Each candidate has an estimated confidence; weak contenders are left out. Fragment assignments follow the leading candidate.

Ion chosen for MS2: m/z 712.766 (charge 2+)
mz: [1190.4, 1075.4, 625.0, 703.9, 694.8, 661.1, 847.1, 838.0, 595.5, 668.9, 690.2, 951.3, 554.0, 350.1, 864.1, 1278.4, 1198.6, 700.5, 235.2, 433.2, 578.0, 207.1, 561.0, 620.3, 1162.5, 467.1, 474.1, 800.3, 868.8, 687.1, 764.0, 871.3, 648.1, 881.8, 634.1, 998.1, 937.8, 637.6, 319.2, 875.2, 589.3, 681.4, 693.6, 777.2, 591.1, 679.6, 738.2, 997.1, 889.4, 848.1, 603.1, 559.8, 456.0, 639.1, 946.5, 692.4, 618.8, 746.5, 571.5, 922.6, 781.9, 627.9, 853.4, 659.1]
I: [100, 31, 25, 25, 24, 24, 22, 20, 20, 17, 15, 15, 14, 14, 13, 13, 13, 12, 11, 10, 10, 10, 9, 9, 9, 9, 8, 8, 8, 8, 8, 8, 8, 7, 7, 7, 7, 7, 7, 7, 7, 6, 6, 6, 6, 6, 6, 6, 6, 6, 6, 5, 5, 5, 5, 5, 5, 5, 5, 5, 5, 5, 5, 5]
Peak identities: 207.1: a2; 235.2: b2; 319.2: y3; 350.1: b3; 433.2: y4; 661.1: y5; 703.9: prec-H2O++; 1075.4: y7; 1190.4: y8; 1278.4: b9
Likeliest peptide: SFDC[Nethylmaleimide]WC[Nethylmaleimide]NGDK, probability 0.99
Chemical formula: C61H81N15O21S2 | Matched intensity: 33% | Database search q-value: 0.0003 | Neutral mass: 1423.517 Da | Residues the ladder does not order: S1-F2, C4-W5, G8-D9

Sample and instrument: Proteins were digested with trypsin. These are CID spectra acquired on Orbitrap Fusion Lumos. Fragment m/z values are accurate only to about 0.5.